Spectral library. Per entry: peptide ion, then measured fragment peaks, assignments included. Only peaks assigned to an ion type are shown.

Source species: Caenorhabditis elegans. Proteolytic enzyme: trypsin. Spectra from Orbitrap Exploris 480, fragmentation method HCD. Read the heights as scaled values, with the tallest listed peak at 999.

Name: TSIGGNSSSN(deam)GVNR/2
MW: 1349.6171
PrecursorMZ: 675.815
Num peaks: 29
161.091 172 a2
171.076 97 b2-H2O
173.128 111 int(SI-CO)
175.118 88 y1
189.086 313 b2
201.123 37 int(SI)
229.094 47 int(GGN)
284.159 230 b3-H2O
289.160 65 y2
341.183 35 b4-H2O
342.177 48 int(IGGN)
359.193 41 b4
445.250 412 y4
516.225 41 y11-H2O++
525.232 41 y11++
560.276 174 y5
573.260 86 y12-NH3++
581.775 121 y12++
617.286 41 b7
647.306 261 y6
666.806 46 prec-H2O++
667.309 51 prec-H2O++ M+1
734.334 306 y7
821.372 375 y8
935.411 130 y9
992.435 249 y10
1032.431 128 y11-NH3
1049.455 999 y11
1162.544 98 y12
Estimated confidence: very strong